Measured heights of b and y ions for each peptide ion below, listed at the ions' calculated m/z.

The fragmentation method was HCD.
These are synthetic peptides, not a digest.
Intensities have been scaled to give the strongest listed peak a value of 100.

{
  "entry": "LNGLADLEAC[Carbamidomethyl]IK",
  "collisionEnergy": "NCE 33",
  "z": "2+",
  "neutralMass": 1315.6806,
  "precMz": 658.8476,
  "ions": [[147.113,18,"y1"],[228.134,100,"b2"],[260.197,13,"y2"],[285.156,41,"b3"],[398.240,15,"b4"],[469.277,27,"b5"],[584.304,35,"b6"],[697.388,50,"b7"]]
}

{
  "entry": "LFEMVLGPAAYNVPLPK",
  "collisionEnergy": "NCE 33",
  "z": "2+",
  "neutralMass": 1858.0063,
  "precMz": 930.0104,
  "ions": [[147.113,14,"y1"],[244.166,69,"y2"],[261.160,66,"b2"],[357.250,7,"y3"],[390.202,89,"b3"],[454.302,100,"y4"],[521.243,37,"b4"],[553.371,12,"y5"],[620.311,10,"b5"],[667.414,16,"y6"],[830.477,17,"y7"],[901.514,10,"y8"],[1069.604,65,"y10"],[1126.625,99,"y11"],[1239.710,54,"y12"],[1338.778,11,"y13"]]
}

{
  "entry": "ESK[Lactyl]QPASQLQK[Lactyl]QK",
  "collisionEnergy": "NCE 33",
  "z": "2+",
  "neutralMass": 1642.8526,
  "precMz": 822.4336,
  "ions": [[147.113,17,"y1"],[417.198,10,"b3"],[475.287,7,"y3"],[603.346,9,"y4"],[716.430,8,"y5"],[931.521,17,"y7"],[1002.558,9,"y8"],[1041.521,10,"b9"],[1099.611,100,"y9"]]
}

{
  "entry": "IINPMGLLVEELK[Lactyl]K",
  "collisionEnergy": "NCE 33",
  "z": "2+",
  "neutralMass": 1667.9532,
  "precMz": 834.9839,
  "ions": [[147.113,42,"y1"],[227.175,81,"b2"],[341.218,32,"b3"],[347.229,32,"y2"],[438.271,7,"b4"],[460.313,18,"y3"],[589.356,18,"y4"],[626.333,22,"b6"],[664.878,33,"y11 2+"],[718.398,43,"y5"],[817.467,44,"y6"],[930.551,64,"y7"],[1043.635,18,"y8"],[1100.656,87,"y9"],[1231.697,27,"y10"],[1328.749,100,"y11"],[1442.792,28,"y12"]]
}

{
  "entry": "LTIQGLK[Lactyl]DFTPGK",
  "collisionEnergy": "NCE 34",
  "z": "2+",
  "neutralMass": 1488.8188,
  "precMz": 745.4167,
  "ions": [[147.113,13,"y1"],[204.134,14,"y2"],[215.139,30,"b2"],[301.187,100,"y3"],[328.223,2,"b3"],[402.235,21,"y4"],[456.282,2,"b4"],[489.269,2,"y8 2+"],[513.303,3,"b5"],[549.303,10,"y5"],[581.809,3,"y10 2+"],[638.351,1,"y11 2+"],[664.330,18,"y6"],[864.446,19,"y7"],[977.530,10,"y8"],[1034.552,53,"y9"],[1162.610,14,"y10"],[1275.694,8,"y11"],[1376.742,1,"y12"]]
}

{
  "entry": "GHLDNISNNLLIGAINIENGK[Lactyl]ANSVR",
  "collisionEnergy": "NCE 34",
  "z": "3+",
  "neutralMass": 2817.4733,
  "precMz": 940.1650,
  "ions": [[175.119,100,"y1"],[483.225,13,"b9 2+"],[537.242,12,"b5"],[539.767,15,"b10 2+"],[546.299,16,"y5"],[650.326,20,"b6"],[803.437,13,"y7"],[917.480,19,"y8"],[1046.522,38,"y9"],[1078.528,26,"b10"],[1191.612,19,"b11"],[1273.650,39,"y11"],[1386.734,12,"y12"]]
}

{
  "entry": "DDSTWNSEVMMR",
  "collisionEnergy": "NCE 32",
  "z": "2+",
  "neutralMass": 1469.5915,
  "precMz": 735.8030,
  "ions": [[175.119,42,"y1"],[231.061,57,"b2"],[306.159,22,"y2"],[318.093,13,"b3"],[419.141,6,"b4"],[437.200,38,"y3"],[526.736,2,"y8 2+"],[536.268,30,"y4"],[605.220,2,"b5"],[665.311,25,"y5"],[719.263,1,"b6"],[752.343,65,"y6"],[866.386,100,"y7"],[935.338,1,"b8"],[1034.406,1,"b9"],[1052.465,67,"y8"],[1153.513,16,"y9"],[1240.545,5,"y10"]]
}

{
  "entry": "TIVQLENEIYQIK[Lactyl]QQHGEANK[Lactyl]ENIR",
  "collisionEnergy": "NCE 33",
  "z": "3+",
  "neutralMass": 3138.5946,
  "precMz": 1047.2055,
  "ions": [[175.119,78,"y1"],[215.139,100,"b2"],[288.203,19,"y2"],[314.207,57,"b3"],[402.246,24,"y3"],[442.266,49,"b4"],[731.405,18,"y5"],[848.424,44,"y13 2+"],[916.485,58,"y7"],[1040.562,78,"b9"],[1050.527,69,"y16 2+"],[1102.549,39,"y9"],[1107.069,29,"y17 2+"],[1239.608,51,"y10"],[1349.675,28,"y21 2+"]]
}